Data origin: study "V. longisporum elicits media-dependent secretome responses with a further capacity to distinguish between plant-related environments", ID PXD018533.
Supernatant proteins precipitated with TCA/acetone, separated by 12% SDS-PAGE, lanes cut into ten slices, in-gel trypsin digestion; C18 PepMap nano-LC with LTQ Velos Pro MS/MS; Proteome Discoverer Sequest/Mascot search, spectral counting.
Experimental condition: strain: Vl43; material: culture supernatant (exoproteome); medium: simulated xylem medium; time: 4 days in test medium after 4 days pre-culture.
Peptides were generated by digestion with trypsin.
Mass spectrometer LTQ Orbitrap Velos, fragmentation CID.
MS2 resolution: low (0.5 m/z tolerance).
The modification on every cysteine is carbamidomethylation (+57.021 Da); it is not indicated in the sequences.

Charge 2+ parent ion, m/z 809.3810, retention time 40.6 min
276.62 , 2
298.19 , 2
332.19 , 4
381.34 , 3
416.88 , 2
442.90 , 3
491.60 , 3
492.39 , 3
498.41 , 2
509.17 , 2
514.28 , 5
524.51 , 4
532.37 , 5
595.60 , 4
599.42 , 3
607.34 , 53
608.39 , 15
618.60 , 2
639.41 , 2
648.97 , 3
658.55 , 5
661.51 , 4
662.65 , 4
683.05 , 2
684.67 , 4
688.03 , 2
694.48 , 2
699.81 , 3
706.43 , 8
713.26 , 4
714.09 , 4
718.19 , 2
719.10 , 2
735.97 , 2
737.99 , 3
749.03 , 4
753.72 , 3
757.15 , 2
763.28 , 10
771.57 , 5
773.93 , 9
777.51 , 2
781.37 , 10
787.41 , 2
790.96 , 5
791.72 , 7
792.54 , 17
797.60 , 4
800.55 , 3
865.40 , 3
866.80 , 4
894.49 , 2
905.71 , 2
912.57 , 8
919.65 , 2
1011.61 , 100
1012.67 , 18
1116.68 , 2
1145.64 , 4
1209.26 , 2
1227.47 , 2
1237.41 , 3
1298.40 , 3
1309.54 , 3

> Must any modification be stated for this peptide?
Modifications to report: none.

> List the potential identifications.
- LEEHFGQAVPEASFG (prob. 0.99)

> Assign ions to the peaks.
381.34 is y(4), 607.34 is y(6), 608.39 is y(6) isotope, 706.43 is y(7), 713.26 is b(6), 777.51 is y(8), 800.55 is precursor-18^2+, 894.49 is b(8)-18, 905.71 is y(9), 912.57 is b(8), 1011.61 is b(9), 1012.67 is b(9) isotope

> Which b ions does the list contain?
b6, b8 and b9.

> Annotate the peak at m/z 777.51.
m/z 777.51 is labelled y(8), which refers to the last 8 residues (AVPEASFG), charge 1+.

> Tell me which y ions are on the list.
y4, y6, y7, y8 and y9.

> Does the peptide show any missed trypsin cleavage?
None were missed.